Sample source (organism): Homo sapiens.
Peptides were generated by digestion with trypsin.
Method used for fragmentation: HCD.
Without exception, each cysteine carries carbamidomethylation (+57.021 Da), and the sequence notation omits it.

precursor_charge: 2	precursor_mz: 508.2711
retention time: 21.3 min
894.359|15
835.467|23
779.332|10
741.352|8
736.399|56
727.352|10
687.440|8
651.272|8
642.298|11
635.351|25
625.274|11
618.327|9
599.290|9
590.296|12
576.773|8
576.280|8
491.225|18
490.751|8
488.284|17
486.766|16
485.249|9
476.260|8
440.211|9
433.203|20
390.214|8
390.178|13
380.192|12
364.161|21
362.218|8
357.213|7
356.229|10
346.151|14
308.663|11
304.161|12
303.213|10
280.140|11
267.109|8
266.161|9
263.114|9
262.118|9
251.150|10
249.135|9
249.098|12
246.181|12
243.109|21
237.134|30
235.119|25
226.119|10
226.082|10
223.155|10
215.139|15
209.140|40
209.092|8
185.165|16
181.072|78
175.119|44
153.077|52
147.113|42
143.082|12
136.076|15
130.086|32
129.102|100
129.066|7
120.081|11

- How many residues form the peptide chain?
  A total of 8 residues.

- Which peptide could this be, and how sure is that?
  1) [Carbamyl]-HVTFNQVK | 99%

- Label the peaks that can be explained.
  y1 at 147.113; y2 at 246.181; y4 at 488.284; y5 at 635.351; y6 at 736.399; y7 at 835.467; b1 at 181.072; b2 at 280.140; b5 at 642.298; y1-H2O at 129.102; y1-NH3 at 130.086; y3-H2O at 356.229; y3-NH3 at 357.213; y5-NH3 at 618.327; b5-NH3 at 625.274; a1 at 153.077; internal-FNQ at 390.178; internal-TFNQ at 491.225; immonium F at 120.081